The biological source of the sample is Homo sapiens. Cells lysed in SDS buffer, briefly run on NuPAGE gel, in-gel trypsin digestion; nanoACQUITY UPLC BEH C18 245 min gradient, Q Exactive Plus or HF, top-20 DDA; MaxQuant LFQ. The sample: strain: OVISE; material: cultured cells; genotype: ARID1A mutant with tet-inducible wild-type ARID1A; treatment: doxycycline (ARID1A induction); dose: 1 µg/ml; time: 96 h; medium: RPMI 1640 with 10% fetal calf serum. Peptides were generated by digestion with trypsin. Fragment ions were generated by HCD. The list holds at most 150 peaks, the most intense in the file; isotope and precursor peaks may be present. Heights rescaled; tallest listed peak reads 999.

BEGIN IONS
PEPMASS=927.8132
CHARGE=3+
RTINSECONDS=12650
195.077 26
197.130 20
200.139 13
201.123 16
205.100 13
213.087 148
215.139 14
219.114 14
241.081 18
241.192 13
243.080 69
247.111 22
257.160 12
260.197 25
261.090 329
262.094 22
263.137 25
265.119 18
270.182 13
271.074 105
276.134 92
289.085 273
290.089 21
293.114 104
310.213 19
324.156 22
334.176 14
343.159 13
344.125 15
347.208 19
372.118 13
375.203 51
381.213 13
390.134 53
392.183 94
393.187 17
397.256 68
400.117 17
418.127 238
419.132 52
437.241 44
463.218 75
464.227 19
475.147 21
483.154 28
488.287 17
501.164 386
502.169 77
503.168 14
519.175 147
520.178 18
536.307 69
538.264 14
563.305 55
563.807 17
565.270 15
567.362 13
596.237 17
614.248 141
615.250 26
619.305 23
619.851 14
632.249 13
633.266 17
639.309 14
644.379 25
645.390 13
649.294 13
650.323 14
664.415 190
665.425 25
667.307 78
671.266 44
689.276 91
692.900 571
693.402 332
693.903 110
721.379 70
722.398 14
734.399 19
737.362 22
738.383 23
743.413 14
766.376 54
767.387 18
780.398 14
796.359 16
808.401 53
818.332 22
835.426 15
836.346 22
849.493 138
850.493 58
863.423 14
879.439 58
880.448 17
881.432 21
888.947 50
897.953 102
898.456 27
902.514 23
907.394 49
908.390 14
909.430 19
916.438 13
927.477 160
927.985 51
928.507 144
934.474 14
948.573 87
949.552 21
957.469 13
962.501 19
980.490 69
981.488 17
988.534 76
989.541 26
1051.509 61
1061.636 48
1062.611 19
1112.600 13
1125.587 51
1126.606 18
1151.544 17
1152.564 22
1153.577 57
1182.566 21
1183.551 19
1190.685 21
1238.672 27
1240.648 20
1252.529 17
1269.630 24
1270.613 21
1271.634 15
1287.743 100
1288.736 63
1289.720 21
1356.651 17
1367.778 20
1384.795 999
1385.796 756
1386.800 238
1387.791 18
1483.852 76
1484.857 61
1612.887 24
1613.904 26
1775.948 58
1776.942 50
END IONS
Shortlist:
  [Acetyl]-DMETIGFAVYEVPPELVGQPAVHLK - 0.99
Modifications: acetylation on the N-terminus; Error: +3.0 ppm; Intensity explained: 74%; Backbone bonds with an ion: 20 of 24; Order not fixed by the main ion series: D1-M2, G18-Q19, A21-V22, L24-K25
Fragment annotation:
| m/z | ion |
|---|---|
| 197.130 | int(VP) |
| 215.139 | int(TI) |
| 219.114 | int(FA) |
| 260.197 | y2 |
| 261.090 | a2 |
| 262.094 | a2+i |
| 263.137 | int(VY) |
| 265.119 | int(YE-28) |
| 270.182 | int(LVG) |
| 271.074 | b2-18 |
| 276.134 | int(GFA) |
| 289.085 | b2 |
| 290.089 | b2+i |
| 293.114 | int(YE) |
| 324.156 | int(PPE) |
| 334.176 | int(AVY) |
| 375.203 | int(GFAV) |
| 390.134 | a3 |
| 392.183 | int(VYE) |
| 393.187 | int(VYE)+i |
| 397.256 | y3 |
| 400.117 | b3-18 |
| 418.127 | b3 |
| 419.132 | b3+i |
| 437.241 | int(PPEL) |
| 463.218 | int(AVYE) |
| 501.164 | b4-18 |
| 502.169 | b4-18+i |
| 503.168 | b4-18+2i |
| 519.175 | b4 |
| 520.178 | b4+i |
| 536.307 | int(PPELV) |
| 567.362 | y5 |
| 614.248 | b5-18 |
| 615.250 | b5-18+i |
| 632.249 | b5 |
| 644.379 | y12^2 |
| 664.415 | y6 |
| 665.425 | y6+i |
| 671.266 | b6-18 |
| 689.276 | b6 |
| 692.900 | y13^2 |
| 693.402 | y13^2+i |
| 693.903 | y13^2+2i |
| 818.332 | b7-18 |
| 836.346 | b7 |
| 849.493 | y8 |
| 850.493 | y8+i |
| 907.394 | b8 |
| 908.390 | b8+i |
| 948.573 | y9 |
| 1061.636 | y10 |
| 1190.685 | y11 |
| 1238.672 | y23-17^2 |
| 1287.743 | y12 |
| 1288.736 | y12+i |
| 1367.778 | y13-17 |
| 1384.795 | y13 |
| 1385.796 | y13+i |
| 1386.800 | y13+2i |
| 1387.791 | y13+3i |
| 1483.852 | y14 |
| 1484.857 | y14+i |
| 1612.887 | y15 |
| 1613.904 | y15+i |
| 1775.948 | y16 |
| 1776.942 | y16+i |